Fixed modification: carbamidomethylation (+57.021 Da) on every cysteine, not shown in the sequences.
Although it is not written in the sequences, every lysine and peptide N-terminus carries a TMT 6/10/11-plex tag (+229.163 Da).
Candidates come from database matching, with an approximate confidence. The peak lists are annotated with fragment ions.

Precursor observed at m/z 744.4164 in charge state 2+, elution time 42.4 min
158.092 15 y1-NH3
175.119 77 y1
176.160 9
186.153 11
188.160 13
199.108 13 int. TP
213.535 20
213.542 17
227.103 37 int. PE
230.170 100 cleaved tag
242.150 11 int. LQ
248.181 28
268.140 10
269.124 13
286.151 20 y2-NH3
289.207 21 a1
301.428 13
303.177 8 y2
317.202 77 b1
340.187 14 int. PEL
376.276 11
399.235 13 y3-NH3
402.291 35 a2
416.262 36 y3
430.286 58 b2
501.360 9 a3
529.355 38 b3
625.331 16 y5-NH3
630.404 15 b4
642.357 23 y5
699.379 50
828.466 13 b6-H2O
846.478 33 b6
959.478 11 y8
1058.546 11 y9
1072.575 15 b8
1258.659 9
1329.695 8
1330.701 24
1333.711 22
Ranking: {"SIVTDTPELQR": "99%"}
Modified residues: only the fixed ones
Theoretical neutral mass: 1486.8194 Da
Cleavages seen: 8 of 10
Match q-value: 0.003
Protein: LIM zinc-binding domain-containing Nebulette (Nebl, Q9DC07)
Residues: 99-109
Observed mass: 1486.818 Da
Cleavage: one end was not made by the enzyme
Order taken from the database: D5-T6, P7-E8

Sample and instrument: The biological source of the sample is Mus musculus. The sample: run type: fraction series; material: hippocampus; time: 12 months of age; extract: RIPA-insoluble fraction (8 M urea, 2% SDS); tmt mix: wild type and N40K transgenic; fraction: 35. Digestion: trypsin. Measured on Q Exactive HF (HCD).